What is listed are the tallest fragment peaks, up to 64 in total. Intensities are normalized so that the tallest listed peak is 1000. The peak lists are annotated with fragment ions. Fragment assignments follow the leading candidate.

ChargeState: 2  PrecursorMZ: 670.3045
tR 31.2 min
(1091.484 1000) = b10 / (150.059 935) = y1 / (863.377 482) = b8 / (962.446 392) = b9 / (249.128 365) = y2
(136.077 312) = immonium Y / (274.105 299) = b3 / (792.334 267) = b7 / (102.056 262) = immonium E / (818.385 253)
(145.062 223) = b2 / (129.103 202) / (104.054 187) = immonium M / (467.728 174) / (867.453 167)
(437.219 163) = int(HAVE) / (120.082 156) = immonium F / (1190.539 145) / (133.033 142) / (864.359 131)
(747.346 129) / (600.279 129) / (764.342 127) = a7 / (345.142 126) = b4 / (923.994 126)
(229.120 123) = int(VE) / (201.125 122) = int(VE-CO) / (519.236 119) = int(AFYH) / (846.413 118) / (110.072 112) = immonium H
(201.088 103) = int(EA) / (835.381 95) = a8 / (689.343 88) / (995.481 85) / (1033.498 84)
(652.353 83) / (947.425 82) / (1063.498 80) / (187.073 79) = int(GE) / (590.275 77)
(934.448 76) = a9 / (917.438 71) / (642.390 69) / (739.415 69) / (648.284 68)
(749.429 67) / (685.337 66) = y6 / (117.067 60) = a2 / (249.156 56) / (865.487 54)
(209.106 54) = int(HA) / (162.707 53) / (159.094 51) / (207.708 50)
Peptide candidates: {"SGEAFYHAVEVM": "confident"}
Mass error: +2.2 ppm; Cleavages seen: 9 of 11; Protein: NAD(P)-dependent iron-only hydrogenase catalytic subunit (SAMN02745219_02958, A0A1M6KRP4); Neutral mass: 1338.594 Da

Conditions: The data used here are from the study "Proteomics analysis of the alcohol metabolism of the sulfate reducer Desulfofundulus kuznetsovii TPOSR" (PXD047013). Sampled organism(s): Desulfofundulus sp. TPOSR. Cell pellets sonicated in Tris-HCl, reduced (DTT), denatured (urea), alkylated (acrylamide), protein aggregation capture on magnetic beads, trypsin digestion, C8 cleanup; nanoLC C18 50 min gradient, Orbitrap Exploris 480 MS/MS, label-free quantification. Conditions of this sample: strain: TPOSR (DSM 110707); genome: GCF_011393055.1; material: cells; time: mid-exponential phase. The enzyme used for digestion was trypsin. Instrument: Orbitrap Exploris 480, HCD.